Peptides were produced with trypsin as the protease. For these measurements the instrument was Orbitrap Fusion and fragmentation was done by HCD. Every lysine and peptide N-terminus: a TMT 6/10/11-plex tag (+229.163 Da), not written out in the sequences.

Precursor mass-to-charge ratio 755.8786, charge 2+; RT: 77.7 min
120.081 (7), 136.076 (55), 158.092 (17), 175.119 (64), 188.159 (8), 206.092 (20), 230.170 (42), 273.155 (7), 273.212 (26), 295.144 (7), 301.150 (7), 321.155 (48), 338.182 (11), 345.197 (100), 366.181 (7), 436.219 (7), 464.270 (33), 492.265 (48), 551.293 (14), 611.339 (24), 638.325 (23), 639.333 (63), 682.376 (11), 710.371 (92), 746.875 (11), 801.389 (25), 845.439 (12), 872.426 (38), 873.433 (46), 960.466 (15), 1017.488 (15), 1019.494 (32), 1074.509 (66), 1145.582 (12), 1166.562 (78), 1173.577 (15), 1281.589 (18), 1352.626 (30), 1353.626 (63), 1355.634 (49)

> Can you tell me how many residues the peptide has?
Peptide length = 11 residues.

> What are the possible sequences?
DFFAYSGGVYR 99%

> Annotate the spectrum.
y_1	175.119
y_2	338.182
y_5	551.293
y_6	638.325
y_7	801.389
y_8	872.426
y_9	1019.494
y_10	1166.562
b_1	345.197
b_2	492.265
b_3	639.333
b_4	710.371
b_5	873.433
b_6	960.466
b_7	1017.488
b_8	1074.509
b_9	1173.577
y_1-NH3	158.092
y_2-NH3	321.155
a_2	464.270
a_3	611.339
a_4	682.376
a_5	845.439
a_9	1145.582
parent-H2O 2+	746.875
int. FF	295.144
int. SGGV	301.150
int. FFA	366.181
immonium F	120.081
immonium Y	136.076
intact tag	230.170